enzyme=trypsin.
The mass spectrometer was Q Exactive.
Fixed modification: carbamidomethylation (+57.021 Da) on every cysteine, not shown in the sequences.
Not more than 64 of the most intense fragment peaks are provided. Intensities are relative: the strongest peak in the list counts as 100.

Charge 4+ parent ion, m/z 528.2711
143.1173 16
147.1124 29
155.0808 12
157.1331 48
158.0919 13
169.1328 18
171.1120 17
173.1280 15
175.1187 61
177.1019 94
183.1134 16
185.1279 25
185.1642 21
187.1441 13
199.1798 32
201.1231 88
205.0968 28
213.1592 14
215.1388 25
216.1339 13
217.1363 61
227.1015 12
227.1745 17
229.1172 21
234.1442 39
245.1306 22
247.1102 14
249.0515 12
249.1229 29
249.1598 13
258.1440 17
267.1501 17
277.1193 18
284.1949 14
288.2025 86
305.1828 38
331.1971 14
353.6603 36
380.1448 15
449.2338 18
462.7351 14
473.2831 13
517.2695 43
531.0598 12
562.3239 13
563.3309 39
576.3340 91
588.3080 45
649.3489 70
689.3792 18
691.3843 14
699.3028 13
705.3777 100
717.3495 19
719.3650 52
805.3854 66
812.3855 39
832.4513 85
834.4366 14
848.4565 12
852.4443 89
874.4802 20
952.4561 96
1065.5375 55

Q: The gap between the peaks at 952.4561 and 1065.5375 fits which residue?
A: A gap of 113.0814 fits leucine or isoleucine (L/I), residue mass 113.0841.

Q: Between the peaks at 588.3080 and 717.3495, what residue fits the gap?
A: It works out to 129.0415, which fits glutamate (E) (residue mass 129.0426).

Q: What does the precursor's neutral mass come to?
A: 2109.055 Da, the result of (m/z minus 1.00728) times 4.

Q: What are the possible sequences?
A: HRHM(ox)GAVFLLSQEAGGDLR (prob. 0.99)

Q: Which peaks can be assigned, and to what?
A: y1 175.1187, y2 288.2025, y5 517.2695, y6 588.3080, y7 717.3495, b6(2+) 353.6603, b7 805.3854, b8 952.4561, b9 1065.5375, y1-NH3 158.0919

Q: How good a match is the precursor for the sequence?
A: Theoretical m/z = 528.2707, thus error = +0.7 ppm.

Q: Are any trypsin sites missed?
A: It contains 1, located after R2.

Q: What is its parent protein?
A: Integrin alpha-3 (ITGA3, P26006), residues 275 to 293.

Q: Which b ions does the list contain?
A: b6, b7, b8 and b9.